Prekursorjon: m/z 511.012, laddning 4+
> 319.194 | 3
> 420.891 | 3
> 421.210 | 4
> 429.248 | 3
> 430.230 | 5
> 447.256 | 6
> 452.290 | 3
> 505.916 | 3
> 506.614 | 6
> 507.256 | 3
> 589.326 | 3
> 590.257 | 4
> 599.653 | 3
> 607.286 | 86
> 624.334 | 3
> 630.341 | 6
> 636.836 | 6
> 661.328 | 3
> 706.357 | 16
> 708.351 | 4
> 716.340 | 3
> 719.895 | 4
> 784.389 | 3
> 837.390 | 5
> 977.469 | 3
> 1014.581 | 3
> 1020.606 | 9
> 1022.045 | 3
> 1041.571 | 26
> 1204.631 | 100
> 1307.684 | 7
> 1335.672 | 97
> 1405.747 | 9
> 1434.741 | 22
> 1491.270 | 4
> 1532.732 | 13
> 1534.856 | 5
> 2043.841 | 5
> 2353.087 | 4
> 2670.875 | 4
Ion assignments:
y4	447.256
y5	607.286
y6	706.357
y7	837.390
b8	1041.571
b9	1204.631
b10	1335.672
b11	1434.741
y4-H2O	429.248
y4-NH3	430.230
y5-NH3	590.257
a10	1307.684
Top hit: VKHKQC(+57.02)FLYMVC(+57.02)QTAK (0.90)
Modifications: carbamidomethylation on C6 and carbamidomethylation on C12 | Calculated mass: 2040.0107 Da | Cleavages seen: 5 of 15 | Stretches of unproven order: V1-L8, Q13-K16

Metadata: organism=Mus musculus. Sample conditions: material: kidney. The proteins were cleaved with trypsin. Instrument | timsTOF Pro. Fragment peaks have been charge-reduced to 1+ wherever their charge could be determined.